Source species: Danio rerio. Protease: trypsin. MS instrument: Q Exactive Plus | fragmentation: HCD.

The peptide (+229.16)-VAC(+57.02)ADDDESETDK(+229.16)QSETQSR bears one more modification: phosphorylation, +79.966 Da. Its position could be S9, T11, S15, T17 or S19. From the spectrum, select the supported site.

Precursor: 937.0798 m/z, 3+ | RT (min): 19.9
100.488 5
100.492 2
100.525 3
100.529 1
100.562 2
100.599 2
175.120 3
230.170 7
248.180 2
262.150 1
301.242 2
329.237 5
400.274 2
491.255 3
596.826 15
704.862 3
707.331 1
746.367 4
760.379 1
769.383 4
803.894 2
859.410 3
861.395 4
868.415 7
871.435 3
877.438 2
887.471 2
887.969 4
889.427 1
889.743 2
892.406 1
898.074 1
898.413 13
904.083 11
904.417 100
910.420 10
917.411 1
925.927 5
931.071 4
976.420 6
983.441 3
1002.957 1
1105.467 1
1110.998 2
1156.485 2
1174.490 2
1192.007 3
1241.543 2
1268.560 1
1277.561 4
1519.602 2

ion(s): y10++ at 704.862 and y11++ at 769.383 | fits: S9 | does not fit: T11. Judged by y8++ at 596.826, y10++ at 704.862 and y11++ at 769.383, the fit is to S9 and not to S15. The site that agrees with y8++ at 596.826, y10++ at 704.862 and y11++ at 769.383 is S9 and not T17. S9 is the modified position, so the peptide reads (+229.16)-VAC(+57.02)ADDDES(+79.97)ETDK(+229.16)QSETQSR.

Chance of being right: 95%
Peak identities:
mz,ion
904.417,parent-H3PO4+++
596.826,y8++
868.415,y13-H3PO4++
230.170,tag ion
976.420,b7
925.927,y14-H3PO4++
329.237,b1
861.395,b6
769.383,y11++
746.367,b5
931.071,parent-H2O+++
175.120,y1
1192.007,y19-H3PO4++
704.862,y10++
983.441,y15-H3PO4++
491.255,y4
400.274,b2
301.242,a1
1519.602,b12-H3PO4
803.894,y12-H3PO4++
1110.998,b16-H3PO4++
1174.490,b9-H3PO4
1156.485,y18-H3PO4++
707.331,y6
1105.467,b8
262.150,y2
917.411,y13++
760.379,y11-H2O++
1002.957,b14-H3PO4++